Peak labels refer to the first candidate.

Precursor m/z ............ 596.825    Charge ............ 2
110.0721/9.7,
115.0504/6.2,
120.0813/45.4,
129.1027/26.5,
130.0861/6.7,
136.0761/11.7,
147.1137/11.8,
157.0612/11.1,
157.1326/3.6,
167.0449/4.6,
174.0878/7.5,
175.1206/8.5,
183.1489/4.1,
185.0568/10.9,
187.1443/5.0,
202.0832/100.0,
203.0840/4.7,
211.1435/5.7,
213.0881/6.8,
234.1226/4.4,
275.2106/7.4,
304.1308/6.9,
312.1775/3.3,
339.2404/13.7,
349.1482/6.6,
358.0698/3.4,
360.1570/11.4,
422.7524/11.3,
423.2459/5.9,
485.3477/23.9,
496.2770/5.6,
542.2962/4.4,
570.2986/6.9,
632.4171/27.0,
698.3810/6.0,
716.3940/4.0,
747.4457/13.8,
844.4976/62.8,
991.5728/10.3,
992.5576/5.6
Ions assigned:
- y1, 147.1137
- y2, 275.2106
- y4, 485.3477
- y5, 632.4171
- y6, 747.4457
- y7, 844.4976
- y7^2, 422.7524
- y8, 991.5728
- b2, 202.0832
- y1-H2O, 129.1027
- y1-NH3, 130.0861
- b2-NH3, 185.0568
- a2, 174.0878
- int PL-CO, 183.1489
- int PL, 211.1435
- int PD, 213.0881
- int PLK, 339.2404
- int FPD, 360.1570
- int PDFPL, 570.2986
- F immonium, 120.0813
- b2 M+1, 203.0840
Plausible peptides:
- SNFPDFPLKK - confident, 99%
Mods: none
Elemental formula: C57H85N13O15
From protein: Probable proline--tRNA ligase, mitochondrial (AIM10, P39965)
Species: Saccharomyces cerevisiae
Neutral mass: 1191.635 Da

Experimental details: Source species: Saccharomyces cerevisiae. Percoll-gradient purified mitochondria from YPGlyA-grown cells, guanidine lysis, acetone precipitation, tryptic digestion; Evosep One with Orbitrap Exploris 480, DDA positive mode; searches include phosphoadenosine (HKSTY) and phosphorylation variable modifications. Digestion protease: trypsin. MS/MS fragmentation: HCD.